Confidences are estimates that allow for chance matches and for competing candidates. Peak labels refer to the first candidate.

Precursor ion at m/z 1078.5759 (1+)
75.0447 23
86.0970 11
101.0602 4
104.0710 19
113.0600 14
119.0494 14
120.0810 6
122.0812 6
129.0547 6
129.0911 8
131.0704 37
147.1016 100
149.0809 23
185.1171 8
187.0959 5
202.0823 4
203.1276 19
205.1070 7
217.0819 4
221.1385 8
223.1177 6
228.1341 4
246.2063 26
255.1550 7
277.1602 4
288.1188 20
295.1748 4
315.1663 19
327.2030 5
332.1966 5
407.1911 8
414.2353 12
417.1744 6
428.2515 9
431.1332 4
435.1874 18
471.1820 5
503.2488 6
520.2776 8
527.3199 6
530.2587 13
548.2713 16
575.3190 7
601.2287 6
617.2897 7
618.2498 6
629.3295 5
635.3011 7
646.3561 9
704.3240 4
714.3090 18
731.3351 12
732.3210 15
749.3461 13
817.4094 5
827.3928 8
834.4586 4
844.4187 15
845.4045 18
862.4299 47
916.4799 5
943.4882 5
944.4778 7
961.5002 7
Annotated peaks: 217.0819 -> b2, 288.1188 -> b3, 435.1874 -> b4, 548.2713 -> b5, 635.3011 -> b6, 749.3461 -> b7, 862.4299 -> b8, 961.5002 -> b9, 530.2587 -> b5-H2O, 617.2897 -> b6-H2O, 731.3351 -> b7-H2O, 732.3210 -> b7-NH3, 844.4187 -> b8-H2O, 845.4045 -> b8-NH3, 943.4882 -> b9-H2O, 944.4778 -> b9-NH3, 407.1911 -> a4, 520.2776 -> a5, 315.1663 -> int. LSN, 327.2030 -> int. NLV, 332.1966 -> int. AFL, 414.2353 -> int. SNLV, 428.2515 -> int. LSNL, 86.0970 -> imm L/I, 120.0810 -> imm F
Assignment: SEAFLSNLVV
ID confidence: 0.99
Monoisotopic mass: 1077.5706 Da
Explained intensity: 40%
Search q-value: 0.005
Protein: 26S proteasome non-ATPase regulatory subunit 12 (PSMD12, O00232)
Protein positions: 389-398

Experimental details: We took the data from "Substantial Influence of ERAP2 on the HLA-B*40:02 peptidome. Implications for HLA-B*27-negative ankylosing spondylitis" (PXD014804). The sample under study is from Homo sapiens. Sample conditions: strain: HMy2.C1R transfected with HLA-B*40:02; material: B lymphoblastoid cells; extract: HLA class I-bound peptides (W6/32 immunoaffinity, acid elution). Take into account that no protease digestion was applied to these peptides. Instrument: Q Exactive, HCD.